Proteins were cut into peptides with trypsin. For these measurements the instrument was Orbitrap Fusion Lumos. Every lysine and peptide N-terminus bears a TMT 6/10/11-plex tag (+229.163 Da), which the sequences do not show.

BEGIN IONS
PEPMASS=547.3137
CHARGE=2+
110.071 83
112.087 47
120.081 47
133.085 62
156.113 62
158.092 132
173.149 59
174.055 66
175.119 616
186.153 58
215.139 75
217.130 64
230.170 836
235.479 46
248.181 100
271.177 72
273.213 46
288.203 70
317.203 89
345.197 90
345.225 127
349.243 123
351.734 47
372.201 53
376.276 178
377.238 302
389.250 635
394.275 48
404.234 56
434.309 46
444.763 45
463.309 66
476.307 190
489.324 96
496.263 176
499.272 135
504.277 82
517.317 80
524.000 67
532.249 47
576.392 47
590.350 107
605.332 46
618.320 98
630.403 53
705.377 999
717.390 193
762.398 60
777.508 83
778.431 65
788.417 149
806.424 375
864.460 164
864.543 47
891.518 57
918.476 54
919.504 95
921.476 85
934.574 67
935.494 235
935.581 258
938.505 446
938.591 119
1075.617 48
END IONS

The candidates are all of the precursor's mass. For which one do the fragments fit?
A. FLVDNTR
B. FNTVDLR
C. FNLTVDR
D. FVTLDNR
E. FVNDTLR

Option E. Ion matches (b and y): 4 for A, 6 for B, 4 for C, 6 for D and 12 for E.

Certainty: confident, 99%
Peak assignments: 705.377 is b4; 230.170 is cleaved tag; 389.250 is y3; 175.119 is y1; 806.424 is b5; 377.238 is b1; 717.390 is y6; 476.307 is b2; 788.417 is b5-H2O; 158.092 is y1-NH3; 349.243 is a1; 590.350 is b3; 618.320 is y5; 919.504 is b6; 504.277 is y4; 215.139 is internal TL; 271.177 is y2-NH3; 288.203 is y2; 778.431 is a5; 891.518 is a6; 112.087 is imm R-NH3; 120.081 is imm F